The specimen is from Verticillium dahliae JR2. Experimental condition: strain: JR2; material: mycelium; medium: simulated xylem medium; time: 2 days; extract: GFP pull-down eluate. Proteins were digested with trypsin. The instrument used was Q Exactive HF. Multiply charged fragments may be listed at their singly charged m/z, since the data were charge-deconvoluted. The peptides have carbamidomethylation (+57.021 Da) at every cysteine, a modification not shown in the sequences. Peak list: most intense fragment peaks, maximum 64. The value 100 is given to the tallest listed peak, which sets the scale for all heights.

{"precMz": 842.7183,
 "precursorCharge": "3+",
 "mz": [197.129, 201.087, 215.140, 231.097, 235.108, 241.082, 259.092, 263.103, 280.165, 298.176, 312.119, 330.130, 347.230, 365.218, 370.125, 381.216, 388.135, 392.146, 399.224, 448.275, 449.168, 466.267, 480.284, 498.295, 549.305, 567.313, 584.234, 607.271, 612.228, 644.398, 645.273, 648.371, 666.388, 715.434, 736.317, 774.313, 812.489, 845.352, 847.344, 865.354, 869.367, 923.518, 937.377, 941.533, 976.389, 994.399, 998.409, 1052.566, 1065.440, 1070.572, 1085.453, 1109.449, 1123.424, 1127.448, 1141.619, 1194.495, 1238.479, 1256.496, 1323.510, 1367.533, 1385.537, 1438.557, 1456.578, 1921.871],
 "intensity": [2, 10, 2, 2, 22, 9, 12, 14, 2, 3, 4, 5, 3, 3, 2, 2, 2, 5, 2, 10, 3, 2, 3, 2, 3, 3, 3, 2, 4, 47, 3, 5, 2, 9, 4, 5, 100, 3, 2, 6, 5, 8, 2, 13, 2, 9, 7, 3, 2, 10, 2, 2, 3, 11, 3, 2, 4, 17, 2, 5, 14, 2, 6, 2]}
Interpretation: DFEGYKEEEEEAEEPAPVTTVK, probability 0.99
Modifications: none
Error: -0.1 ppm
Share of listed intensity explained: 85%
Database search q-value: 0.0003
Residues the ladder does not order: D1-F2, K6-E7, P17-V18, T20-K22
Peak assignments:
197.129,int. PV
201.087,int. EA
231.097,int. EE-CO
235.108,a2
241.082,int. EE-H2O
259.092,int. EE
263.103,b2
280.165,int. PVT-H2O
298.176,int. PVT
312.119,int. EEA-H2O
330.130,int. EEA
347.230,y3
365.218,int. PAPV
370.125,int. EEE-H2O
388.135,int. EEE
392.146,b3
399.224,int. PVTT
448.275,y4
449.168,b4
466.267,int. PAPVT
498.295,int. PVTTV
567.313,int. PAPVTT
584.234,a5
612.228,b5
644.398,y6
715.434,y7
812.489,y8
869.367,b7
923.518,y9-H2O
941.533,y9
998.409,b8
1052.566,y10-H2O
1070.572,y10
1109.449,b9-H2O
1127.448,b9
1141.619,y11
1238.479,b10-H2O
1256.496,b10
1367.533,b11-H2O
1385.537,b11
1438.557,b12-H2O
1456.578,b12